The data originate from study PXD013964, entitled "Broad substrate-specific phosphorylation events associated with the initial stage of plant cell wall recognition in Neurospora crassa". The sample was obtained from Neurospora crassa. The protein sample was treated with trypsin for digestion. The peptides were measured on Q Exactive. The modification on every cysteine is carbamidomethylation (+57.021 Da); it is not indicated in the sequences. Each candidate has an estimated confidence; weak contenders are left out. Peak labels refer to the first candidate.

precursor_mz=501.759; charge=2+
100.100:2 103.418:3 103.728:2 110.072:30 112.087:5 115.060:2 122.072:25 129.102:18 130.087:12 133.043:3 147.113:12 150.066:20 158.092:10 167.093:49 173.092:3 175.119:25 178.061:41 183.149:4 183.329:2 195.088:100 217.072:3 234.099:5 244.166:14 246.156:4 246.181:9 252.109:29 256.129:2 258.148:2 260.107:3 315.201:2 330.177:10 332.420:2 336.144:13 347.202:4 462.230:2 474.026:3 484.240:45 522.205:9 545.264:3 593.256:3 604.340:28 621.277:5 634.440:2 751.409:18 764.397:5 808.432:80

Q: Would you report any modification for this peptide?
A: No, there is none to report.

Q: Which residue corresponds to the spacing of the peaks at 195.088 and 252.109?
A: Delta = 57.021; match: glycine (G) (residue mass 57.021).

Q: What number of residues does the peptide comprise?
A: Residue count: 10.

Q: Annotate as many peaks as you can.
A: 195.088 = b2, 808.432 = y8, 167.093 = a2, 110.072 = imm H, 252.109 = b3, 604.340 = y6, 175.119 = y1, 751.409 = y7, 330.177 = y3-NH3, 158.092 = y1-NH3, 234.099 = b3-H2O, 112.087 = imm R-NH3, 246.156 = y2, 347.202 = y3, 173.092 = internal TA

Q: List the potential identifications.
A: GHGFTGVTAR (confidence 99%)

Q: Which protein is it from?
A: Large ribosomal subunit protein uL3 (rpl-3, P59671), residues 224 to 233.

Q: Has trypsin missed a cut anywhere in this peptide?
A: No, none.

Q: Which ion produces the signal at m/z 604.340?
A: That peak, m/z 604.340, is y6: the last 6 residues (TGVTAR), charge 1+.

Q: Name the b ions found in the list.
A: b2 and b3.